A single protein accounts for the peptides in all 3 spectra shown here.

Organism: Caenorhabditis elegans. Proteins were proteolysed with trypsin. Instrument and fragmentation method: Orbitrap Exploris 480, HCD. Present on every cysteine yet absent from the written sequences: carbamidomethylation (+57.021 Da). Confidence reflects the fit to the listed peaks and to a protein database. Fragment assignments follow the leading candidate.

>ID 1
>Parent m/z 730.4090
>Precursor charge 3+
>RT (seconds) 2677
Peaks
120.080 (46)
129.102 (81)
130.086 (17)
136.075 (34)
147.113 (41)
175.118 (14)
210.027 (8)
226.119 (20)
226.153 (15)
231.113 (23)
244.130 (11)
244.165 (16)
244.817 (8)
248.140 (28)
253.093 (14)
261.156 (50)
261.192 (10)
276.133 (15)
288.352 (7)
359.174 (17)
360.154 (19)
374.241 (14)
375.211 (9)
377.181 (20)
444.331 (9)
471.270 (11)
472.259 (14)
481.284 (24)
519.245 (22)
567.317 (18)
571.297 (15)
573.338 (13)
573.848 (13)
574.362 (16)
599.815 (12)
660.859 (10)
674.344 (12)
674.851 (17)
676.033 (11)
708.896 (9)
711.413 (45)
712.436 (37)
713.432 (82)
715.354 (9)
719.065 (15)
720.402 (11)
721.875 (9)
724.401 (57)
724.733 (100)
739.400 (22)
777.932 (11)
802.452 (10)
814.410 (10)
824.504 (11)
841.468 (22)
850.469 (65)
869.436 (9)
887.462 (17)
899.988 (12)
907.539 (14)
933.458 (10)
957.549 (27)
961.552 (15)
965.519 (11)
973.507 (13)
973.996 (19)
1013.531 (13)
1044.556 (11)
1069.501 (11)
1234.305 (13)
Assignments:
147.113: y_1
261.156: y_2
374.241: y_3
574.362: y_5
711.413: y_6
824.504: y_7
961.552: y_8
481.284: y_8^2
573.338: y_10^2
850.469: y_15^2
957.549: y_17^2
276.133: b_2
377.181: b_3
1044.556: b_9
129.102: y_1-H2O
130.086: y_1-NH3
244.130: y_2-NH3
841.468: y_15-H2O^2
359.174: b_3-H2O
360.154: b_3-NH3
472.259: b_4-H2O
674.344: b_12-H2O^2
674.851: b_12-NH3^2
899.988: b_16-NH3^2
1013.531: b_18-NH3^2
248.140: a_2
724.401: prec-H2O^3
724.733: prec-NH3^3
226.153: internal-PK
120.080: immonium F
Plausible peptides:
- QFTLPKDVDLAHIHTVINK - 99%

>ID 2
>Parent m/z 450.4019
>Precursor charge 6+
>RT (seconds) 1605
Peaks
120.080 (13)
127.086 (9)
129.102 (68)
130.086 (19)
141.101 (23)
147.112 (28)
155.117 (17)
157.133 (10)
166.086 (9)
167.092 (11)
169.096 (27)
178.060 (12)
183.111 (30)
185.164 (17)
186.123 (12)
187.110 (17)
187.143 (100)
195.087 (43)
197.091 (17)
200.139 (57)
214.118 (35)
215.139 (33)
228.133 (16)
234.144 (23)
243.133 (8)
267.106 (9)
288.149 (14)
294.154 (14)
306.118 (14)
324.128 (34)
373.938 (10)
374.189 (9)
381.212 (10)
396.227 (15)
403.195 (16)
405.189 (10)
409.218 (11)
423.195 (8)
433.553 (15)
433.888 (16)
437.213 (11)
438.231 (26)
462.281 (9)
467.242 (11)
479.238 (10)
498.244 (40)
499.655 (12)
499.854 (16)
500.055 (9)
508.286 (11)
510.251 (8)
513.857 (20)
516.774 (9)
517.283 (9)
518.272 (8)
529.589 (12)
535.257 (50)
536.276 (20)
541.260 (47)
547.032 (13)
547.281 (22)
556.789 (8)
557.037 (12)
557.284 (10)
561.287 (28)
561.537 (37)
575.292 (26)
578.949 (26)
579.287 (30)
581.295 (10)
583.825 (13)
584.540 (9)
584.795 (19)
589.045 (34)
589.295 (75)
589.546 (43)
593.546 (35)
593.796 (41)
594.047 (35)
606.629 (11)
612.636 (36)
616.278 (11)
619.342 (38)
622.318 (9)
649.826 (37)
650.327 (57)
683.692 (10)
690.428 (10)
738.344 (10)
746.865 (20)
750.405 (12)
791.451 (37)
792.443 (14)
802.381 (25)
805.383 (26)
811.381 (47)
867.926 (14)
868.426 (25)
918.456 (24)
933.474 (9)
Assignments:
147.112: y_1
234.144: y_2
381.212: y_3
438.231: y_4
575.292: y_5
288.149: y_5^2
805.383: y_7
403.195: y_7^2
933.474: y_8
467.242: y_8^2
516.774: y_9^2
581.295: y_10^2
649.826: y_11^2
433.553: y_11^3
479.238: y_12^3
746.865: y_13^2
498.244: y_13^3
811.381: y_14^2
541.260: y_14^3
867.926: y_15^2
578.949: y_15^3
918.456: y_16^2
612.636: y_16^3
433.888: y_23^6
214.118: b_2
650.327: b_6
129.102: y_1-H2O
130.086: y_1-NH3
557.284: y_5-H2O
738.344: y_13-NH3^2
802.381: y_14-H2O^2
197.091: b_2-NH3
186.123: a_2
294.154: internal-GHV
306.118: internal-EGH-H2O
324.128: internal-EGH
423.195: internal-EGHV
437.213: internal-LEGH
120.080: immonium F
579.287: y_15^3+i
868.426: y_15^2+i
Plausible peptides:
- VNLEGHVLTIEGHHEVKTEHGFSK - 99%

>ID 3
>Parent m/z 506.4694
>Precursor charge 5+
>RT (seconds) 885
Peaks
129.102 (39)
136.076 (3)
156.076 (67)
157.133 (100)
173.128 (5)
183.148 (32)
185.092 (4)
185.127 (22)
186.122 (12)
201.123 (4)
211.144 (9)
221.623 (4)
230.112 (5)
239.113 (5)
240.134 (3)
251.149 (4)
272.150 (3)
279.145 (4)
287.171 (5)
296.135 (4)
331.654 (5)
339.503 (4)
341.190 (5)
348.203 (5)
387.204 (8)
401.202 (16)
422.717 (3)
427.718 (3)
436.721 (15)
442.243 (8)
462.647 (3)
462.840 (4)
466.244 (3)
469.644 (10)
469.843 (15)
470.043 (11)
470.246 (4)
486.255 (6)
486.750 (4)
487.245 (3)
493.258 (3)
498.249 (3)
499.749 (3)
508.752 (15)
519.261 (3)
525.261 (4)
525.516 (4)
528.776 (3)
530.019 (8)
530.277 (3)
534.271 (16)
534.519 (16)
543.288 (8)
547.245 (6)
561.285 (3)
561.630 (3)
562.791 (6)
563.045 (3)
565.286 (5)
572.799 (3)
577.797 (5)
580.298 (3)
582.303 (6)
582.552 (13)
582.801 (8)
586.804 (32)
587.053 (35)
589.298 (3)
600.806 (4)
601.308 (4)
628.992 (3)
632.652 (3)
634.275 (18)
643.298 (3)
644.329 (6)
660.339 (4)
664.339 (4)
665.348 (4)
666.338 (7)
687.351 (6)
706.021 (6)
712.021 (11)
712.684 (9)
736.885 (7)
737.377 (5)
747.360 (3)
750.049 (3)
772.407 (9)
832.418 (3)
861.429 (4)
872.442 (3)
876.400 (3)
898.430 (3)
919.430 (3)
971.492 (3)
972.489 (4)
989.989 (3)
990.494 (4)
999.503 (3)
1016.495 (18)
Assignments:
156.076: y_1
341.190: y_3
442.243: y_4
221.623: y_4^2
543.288: y_5
272.150: y_5^2
644.329: y_6
832.418: y_8
919.430: y_9
1016.495: y_10
508.752: y_10^2
339.503: y_10^3
572.799: y_11^2
687.351: y_13^2
736.885: y_14^2
772.407: y_15^2
632.652: y_19^3
666.338: y_20^3
712.021: y_21^3
469.644: y_23^5
185.127: b_2
493.258: b_10^2
528.776: b_11^2
628.992: b_19^3
499.749: y_10-H2O^2
989.989: y_20-H2O^2
990.494: y_20-NH3^2
157.133: a_2
287.171: internal-TGK
348.203: internal-PIH
469.843: y_23^5+i
470.043: y_23^5+2i
470.246: y_23^5+3i
Plausible peptides:
- ALPIHTSAGHAVTQKPSSTTTTGKH - 99%

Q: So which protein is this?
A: Stress-induced protein 1 (sip-1, Q20363).

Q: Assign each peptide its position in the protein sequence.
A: VNLEGHVLTIEGHHEVKTEHGFSK (69-92), QFTLPKDVDLAHIHTVINK (98-116), ALPIHTSAGHAVTQKPSSTTTTGKH (135-159).

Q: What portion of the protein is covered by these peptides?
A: Sequence coverage: 68/159 residues, 43%.